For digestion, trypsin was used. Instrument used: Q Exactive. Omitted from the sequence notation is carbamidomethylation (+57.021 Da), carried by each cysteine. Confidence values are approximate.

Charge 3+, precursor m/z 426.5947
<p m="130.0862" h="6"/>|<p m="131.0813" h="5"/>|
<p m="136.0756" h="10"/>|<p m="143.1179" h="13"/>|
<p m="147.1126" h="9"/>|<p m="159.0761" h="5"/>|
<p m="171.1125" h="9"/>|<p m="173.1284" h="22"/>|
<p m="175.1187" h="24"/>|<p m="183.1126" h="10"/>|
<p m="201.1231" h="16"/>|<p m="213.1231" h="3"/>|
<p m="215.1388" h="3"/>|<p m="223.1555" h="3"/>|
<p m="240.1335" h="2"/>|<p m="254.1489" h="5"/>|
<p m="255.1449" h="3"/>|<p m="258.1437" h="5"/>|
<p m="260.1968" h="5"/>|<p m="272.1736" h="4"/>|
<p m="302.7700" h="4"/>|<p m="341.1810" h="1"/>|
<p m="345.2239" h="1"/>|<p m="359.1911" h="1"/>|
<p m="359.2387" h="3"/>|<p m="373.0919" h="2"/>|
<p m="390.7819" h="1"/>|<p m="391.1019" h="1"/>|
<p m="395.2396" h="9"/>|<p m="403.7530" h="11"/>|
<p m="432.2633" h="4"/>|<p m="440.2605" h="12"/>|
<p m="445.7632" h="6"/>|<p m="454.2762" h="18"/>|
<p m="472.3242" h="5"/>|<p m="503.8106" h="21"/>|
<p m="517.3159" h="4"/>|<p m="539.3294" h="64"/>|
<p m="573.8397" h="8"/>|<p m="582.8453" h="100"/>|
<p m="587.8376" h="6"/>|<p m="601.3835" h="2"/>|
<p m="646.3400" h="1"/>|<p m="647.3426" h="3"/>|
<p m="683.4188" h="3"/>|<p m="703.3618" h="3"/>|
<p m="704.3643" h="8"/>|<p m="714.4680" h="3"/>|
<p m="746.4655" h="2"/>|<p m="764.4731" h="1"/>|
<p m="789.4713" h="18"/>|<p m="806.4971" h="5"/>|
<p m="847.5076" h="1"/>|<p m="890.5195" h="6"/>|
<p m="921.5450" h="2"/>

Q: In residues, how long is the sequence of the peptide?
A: Peptide length = 12 residues.

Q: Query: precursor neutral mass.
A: 1276.762 Da, calculated as (m/z − 1.00728) × 3.

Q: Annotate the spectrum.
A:
mz,ion
175.1187,y1
272.1736,y2
440.2605,y4
806.4971,y7
403.7530,y7++
454.2762,y8++
539.3294,y10++
582.8453,y11++
201.1231,b2
503.8106,b10++
255.1449,y2-NH3
789.4713,y7-NH3
395.2396,y7-NH3++
890.5195,y8-NH3
445.7632,y8-NH3++
573.8397,y11-H2O++
183.1126,b2-H2O
254.1489,b3-H2O
173.1284,a2
131.0813,int. SA-CO
143.1179,int. AV-CO
159.0761,int. SA
171.1125,int. AV
240.1335,int. SAV-H2O
258.1437,int. SAV
359.1911,int. SAVT

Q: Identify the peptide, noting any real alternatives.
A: LSAVTPLRPAPR - 99%

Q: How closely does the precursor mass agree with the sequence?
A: m/z (calc) = 426.5945; error = +0.6 ppm.

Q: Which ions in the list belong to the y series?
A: y1, y2, y4, y7, y8, y10 and y11.